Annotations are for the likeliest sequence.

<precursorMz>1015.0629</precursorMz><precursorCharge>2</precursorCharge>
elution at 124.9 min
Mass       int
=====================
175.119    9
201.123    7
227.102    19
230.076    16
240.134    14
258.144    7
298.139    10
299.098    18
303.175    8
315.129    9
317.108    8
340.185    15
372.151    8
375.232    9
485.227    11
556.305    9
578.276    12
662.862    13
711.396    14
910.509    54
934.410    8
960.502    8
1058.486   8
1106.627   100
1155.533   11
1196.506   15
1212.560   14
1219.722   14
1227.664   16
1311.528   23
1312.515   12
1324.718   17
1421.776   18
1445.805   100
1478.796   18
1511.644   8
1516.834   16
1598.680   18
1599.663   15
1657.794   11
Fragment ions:
175.119: y1
227.102: int(PE)
240.134: int(AAP)
298.139: int(APE)
303.175: y3
340.185: int(PEL)
910.509: y10
1106.627: y12
1219.722: y13
1445.805: y15
1516.834: y16
Likeliest peptide: GIVNGAAPELPVPTGGPVVGAR as its M+1 isotope [45%]; else GIVN[Deamidated]GAAPELPVPTGGPVVGAR [40%]; else none of these [15%]
Species: Macaca mulatta
Neutral mass: 2028.111 Da (M+1 peak)

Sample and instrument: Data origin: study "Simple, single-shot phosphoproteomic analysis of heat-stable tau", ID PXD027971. Species listed for the study: Macaca mulatta and Rattus norvegicus. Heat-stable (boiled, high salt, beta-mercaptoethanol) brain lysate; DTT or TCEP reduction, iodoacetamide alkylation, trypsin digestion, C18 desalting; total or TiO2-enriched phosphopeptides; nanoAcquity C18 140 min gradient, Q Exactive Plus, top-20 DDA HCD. Recorded for this sample: material: dorsolateral prefrontal cortex; time: 15.5 years of age; age group: young; extract: heat-stable fraction, total lysate (unenriched). Digestion of the proteins employed trypsin.